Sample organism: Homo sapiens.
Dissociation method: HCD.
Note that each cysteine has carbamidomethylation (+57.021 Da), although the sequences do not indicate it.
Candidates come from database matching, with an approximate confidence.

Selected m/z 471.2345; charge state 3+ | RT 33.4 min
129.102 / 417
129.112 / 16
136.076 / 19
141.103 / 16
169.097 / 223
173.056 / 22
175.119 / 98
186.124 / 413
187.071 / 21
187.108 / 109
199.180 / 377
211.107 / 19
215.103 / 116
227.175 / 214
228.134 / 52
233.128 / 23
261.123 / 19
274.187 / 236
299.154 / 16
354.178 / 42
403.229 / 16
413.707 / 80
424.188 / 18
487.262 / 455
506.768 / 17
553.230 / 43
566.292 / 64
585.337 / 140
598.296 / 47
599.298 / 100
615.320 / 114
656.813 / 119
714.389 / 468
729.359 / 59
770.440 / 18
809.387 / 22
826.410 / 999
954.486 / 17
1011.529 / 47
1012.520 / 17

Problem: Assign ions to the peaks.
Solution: 129.112 imm. R; 136.076 imm. Y; 175.119 y1; 187.108 a2; 215.103 b2; 274.187 y2; 403.229 y3; 413.707 y6^2+; 424.188 int PYY; 553.230 int PYYE; 566.292 y4; 599.298 y10^2+; 656.813 y11^2+; 729.359 y5; 809.387 y6-NH3; 826.410 y6; 1011.529 y8

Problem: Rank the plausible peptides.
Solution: VDGEGKPYYEVR
ID confidence: 0.99